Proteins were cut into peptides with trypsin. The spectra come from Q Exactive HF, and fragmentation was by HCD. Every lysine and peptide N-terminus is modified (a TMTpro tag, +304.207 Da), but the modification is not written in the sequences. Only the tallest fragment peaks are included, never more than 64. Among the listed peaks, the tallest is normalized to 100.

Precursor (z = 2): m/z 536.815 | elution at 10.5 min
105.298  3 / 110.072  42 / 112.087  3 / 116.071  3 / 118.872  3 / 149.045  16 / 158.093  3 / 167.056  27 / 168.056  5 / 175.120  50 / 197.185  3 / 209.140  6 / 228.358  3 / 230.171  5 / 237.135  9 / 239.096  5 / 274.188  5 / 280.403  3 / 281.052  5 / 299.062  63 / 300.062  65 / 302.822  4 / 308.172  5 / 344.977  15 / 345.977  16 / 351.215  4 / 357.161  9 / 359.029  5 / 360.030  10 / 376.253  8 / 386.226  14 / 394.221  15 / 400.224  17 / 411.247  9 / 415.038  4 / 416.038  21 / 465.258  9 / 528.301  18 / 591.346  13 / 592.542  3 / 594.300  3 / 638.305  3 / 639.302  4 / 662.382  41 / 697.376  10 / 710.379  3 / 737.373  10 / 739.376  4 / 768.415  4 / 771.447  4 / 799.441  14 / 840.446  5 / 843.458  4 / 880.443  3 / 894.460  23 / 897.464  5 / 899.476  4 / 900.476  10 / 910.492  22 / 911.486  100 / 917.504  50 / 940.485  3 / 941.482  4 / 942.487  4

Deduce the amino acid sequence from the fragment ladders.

In neutral form, the 2+ precursor at m/z 536.815 has a mass of 1071.615 Da.

y series from the C-terminal end, starting value H2O + H+ (19.018):
y1 175.120: +156.102 = R
y2 274.188: +99.068 = V
y3 411.247: +137.059 = H
y ion 697.376: +286.129 = an unresolved gap
What remains between the final y ion and the whole peptide (MH+)? 375.25 = A with the terminal +304.21

b-ion ladder, read starting at the N-terminus, from a single proton (1.007):
b1 376.253: +375.246 = A with the terminal +304.21
b3 591.346: +215.093 = possibly N + T, or Q + S (order not shown)
b4 662.382: +71.036 = A
b5 799.441: +137.059 = H
Whole peptide (MH+, less water) minus the last b ion: 255.17 = possibly R + V (order not shown)

That gives A[215.093 Da]AHVR; these steps do not settle the rest.

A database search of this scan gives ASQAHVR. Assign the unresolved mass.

The gap of 215.093 is SQ, calculated 215.091.
Whole peptide: calculated 1071.611 Da, measured 1071.615.

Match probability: 90%
Fragment matches: 110.07 [Imm-H]; 112.09 [Imm-R-NH3]; 158.09 [y1-NH3]; 175.12 [y1]; 274.19 [y2]; 308.17 [int AHV]; 376.25 [b1]; 394.22 [y3-NH3]; 400.22 [b5++]; 411.25 [y3]; 465.26 [y4-NH3]; 528.30 [parent-NH3++]; 591.35 [b3]; 662.38 [b4]; 697.38 [y6]; 771.45 [a5]; 799.44 [b5]